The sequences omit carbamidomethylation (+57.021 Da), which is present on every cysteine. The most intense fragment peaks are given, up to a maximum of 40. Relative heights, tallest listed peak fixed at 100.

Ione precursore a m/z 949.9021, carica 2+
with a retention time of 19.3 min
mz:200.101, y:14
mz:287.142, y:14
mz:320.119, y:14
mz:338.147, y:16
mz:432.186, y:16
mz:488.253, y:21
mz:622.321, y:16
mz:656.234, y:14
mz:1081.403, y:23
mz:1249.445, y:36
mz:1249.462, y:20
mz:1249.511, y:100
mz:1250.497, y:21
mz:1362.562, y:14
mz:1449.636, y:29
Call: AQSYSIPASCCADPTDR - 0.90
Mods: only the fixed ones; Elemental formula: C76H119N23O30S2; Calculated mass: 1897.7935 Da; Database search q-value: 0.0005; Neutral mass: 1897.790 Da
Ion assignments: 488.25 (y(4)) | 1081.40 (y(9)) | 1249.51 (y(11)) | 1362.56 (y(12)) | 1449.64 (y(13)) | 200.10 (b(2)) | 287.14 (b(3)) | 432.19 (b(4)-H2O) | 1250.50 (y(11) M+1)

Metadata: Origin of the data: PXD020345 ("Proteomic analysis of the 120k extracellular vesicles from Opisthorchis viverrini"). Taxon: Opisthorchis viverrini. Protease used: trypsin. Recorded on TripleTOF 6600.